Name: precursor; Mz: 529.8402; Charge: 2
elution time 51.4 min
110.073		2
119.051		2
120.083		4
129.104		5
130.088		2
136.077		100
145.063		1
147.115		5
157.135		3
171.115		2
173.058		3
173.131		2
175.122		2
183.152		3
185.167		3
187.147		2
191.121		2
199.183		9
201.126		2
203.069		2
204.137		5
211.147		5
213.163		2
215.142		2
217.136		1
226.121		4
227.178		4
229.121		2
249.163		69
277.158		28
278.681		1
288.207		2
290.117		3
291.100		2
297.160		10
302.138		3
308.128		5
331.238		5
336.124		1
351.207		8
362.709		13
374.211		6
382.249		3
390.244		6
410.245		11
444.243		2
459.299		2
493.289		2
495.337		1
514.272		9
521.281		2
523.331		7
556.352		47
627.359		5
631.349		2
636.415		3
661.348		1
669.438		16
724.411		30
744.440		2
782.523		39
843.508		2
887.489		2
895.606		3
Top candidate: YIILPQAIK
P(correct): 99%
Runners-up: none
Mods: none
Monoisotopic mass: 1057.6536 Da
Explained intensity: 70%
Cleavages seen: 7 of 8
Observed mass: 1057.666 Da
Order not fixed by the main ion series: A7-I8
Peak identities:
- y1-H2O, 129.104
- y1-NH3, 130.088
- immonium Y, 136.077
- y1, 147.115
- int LP-CO, 183.152
- int II-CO, 199.183
- int LP, 211.147
- int PQ, 226.121
- int II, 227.178
- a2, 249.163
- b2, 277.158
- y5++, 278.681
- int PQA, 297.160
- y3, 331.238
- b3, 390.244
- int LPQA, 410.245
- y4, 459.299
- y5, 556.352
- y6, 669.438
- y7, 782.523
- y8, 895.606

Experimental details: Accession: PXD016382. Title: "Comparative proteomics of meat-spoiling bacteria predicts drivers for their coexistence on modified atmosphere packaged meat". Conditions of this sample: material: bacterial cells; medium: meat simulation medium; time: exponential growth phase. The protease used was trypsin. Which instrument and fragmentation? Q Exactive HF-X and HCD.